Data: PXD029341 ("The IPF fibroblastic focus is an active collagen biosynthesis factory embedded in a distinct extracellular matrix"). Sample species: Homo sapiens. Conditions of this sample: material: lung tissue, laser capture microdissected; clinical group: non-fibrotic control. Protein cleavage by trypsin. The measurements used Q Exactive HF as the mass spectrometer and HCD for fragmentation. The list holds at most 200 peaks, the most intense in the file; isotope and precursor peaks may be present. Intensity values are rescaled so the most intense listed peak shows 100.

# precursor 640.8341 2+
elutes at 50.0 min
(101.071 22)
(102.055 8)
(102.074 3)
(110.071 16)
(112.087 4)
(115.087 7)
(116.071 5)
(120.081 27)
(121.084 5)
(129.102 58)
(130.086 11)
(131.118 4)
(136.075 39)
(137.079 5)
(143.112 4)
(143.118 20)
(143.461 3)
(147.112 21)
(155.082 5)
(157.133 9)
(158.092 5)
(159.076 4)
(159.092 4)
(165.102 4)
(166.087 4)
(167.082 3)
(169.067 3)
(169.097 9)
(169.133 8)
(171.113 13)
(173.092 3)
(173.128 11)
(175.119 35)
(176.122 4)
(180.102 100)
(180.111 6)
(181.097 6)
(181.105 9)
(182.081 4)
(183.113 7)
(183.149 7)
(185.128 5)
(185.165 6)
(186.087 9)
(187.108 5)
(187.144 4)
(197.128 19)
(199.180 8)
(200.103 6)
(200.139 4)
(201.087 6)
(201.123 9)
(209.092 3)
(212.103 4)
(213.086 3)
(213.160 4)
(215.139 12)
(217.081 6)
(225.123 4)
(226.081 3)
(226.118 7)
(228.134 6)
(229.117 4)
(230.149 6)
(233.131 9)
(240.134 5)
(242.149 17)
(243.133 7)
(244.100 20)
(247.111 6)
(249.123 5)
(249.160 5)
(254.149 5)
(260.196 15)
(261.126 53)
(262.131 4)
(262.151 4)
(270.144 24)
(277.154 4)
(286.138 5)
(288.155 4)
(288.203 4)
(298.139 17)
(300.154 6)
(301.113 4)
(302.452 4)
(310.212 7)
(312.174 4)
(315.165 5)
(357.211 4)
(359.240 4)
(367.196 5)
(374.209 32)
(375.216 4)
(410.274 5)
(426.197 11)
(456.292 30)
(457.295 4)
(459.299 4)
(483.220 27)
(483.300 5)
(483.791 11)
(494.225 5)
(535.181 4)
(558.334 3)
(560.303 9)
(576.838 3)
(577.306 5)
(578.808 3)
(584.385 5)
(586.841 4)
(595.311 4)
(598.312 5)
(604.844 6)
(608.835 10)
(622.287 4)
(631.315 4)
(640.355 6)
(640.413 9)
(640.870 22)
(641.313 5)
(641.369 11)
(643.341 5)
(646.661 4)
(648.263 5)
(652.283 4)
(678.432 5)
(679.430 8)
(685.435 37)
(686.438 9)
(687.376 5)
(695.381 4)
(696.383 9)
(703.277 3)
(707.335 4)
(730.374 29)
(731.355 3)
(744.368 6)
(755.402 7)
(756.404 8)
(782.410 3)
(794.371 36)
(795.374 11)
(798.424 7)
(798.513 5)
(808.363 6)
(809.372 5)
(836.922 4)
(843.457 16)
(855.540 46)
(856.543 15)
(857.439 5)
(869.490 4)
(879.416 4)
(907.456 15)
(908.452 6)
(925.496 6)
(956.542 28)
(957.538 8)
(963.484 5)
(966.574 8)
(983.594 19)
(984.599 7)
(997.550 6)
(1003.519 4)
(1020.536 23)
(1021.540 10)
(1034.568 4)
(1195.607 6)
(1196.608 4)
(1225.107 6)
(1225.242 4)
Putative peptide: LM(ox)LISM(ox)ANDLK - 99%
Modified residues: oxidation on M2 and oxidation on M6; Molecular formula: C54H97N13O18S2; Calculated mass: 1279.6516 Da; Intensity explained: 27%; Backbone bonds with an ion: 7 of 10; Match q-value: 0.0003; Organism: Homo sapiens; Measured neutral mass: 1279.654 Da; Order not shown by the fragments: L1-M2, A7-D9
Matched peaks: 129.102 is y1-H2O | 130.086 is y1-NH3 | 147.112 is y1 | 197.128 is b2-CH4SO | 233.131 is a2 | 260.196 is y2 | 261.126 is b2 | 262.131 is b2 iso1 | 310.212 is b3-CH4SO | 357.211 is y3-H2O | 374.209 is b3 | 375.216 is b3 iso1 | 560.303 is y5 | 608.835 is parent-CH4SO^2+ | 643.341 is y6-CH4SO | 707.335 is y6 | 730.374 is y7-CH4SO | 794.371 is y7 | 795.374 is y7 iso1 | 843.457 is y8-CH4SO | 907.456 is y8 | 908.452 is y8 iso1 | 956.542 is y9-CH4SO | 957.538 is y9-CH4SO iso1 | 1003.519 is y9-NH3 | 1020.536 is y9 | 1021.540 is y9 iso1